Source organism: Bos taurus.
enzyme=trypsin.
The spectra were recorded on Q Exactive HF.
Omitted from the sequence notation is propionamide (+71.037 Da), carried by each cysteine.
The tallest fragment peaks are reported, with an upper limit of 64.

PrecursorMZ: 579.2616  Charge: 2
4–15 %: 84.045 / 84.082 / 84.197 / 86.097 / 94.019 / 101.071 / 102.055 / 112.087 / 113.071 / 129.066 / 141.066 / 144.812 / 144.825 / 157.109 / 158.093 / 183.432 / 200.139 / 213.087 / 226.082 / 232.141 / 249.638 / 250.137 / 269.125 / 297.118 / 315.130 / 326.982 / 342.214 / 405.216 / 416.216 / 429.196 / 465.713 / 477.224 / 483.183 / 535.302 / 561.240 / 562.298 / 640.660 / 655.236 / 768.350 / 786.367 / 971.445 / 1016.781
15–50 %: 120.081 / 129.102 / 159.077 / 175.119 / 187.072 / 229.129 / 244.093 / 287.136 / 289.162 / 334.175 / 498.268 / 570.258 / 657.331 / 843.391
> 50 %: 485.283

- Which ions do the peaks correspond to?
  y1 +R at 175.119 | y2 +G at 232.141 | y3 +G at 289.162 | y5 +PV at 485.283 | y7 +GD at 657.331 | y8 +E at 786.367 | y9 +G at 843.391 | y11 +GA at 971.445 | b2 +GE at 187.072 | b3 +G at 244.093 | b4 +A at 315.130 | y1-H2O at 157.109 | y1-NH3 at 158.093 | y11-H2O^2 at 477.224 | b3-H2O at 226.082 | b4-H2O at 297.118 | b6-H2O at 483.183 | b8-H2O at 655.236 | a2 at 159.077 | a4 at 287.136 | p-H2O^2 at 570.258 | internal GA-CO at 101.071 | internal GA at 129.066 | internal DP at 213.087 | E-H2O immonium at 84.045 | E immonium at 102.055 | R-NH3 immonium at 112.087

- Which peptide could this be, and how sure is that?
  1) GEGAGEGDPVGGR: high, 99%

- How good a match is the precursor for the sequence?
  The error is -1.9 ppm, given a calculated m/z of 579.2627.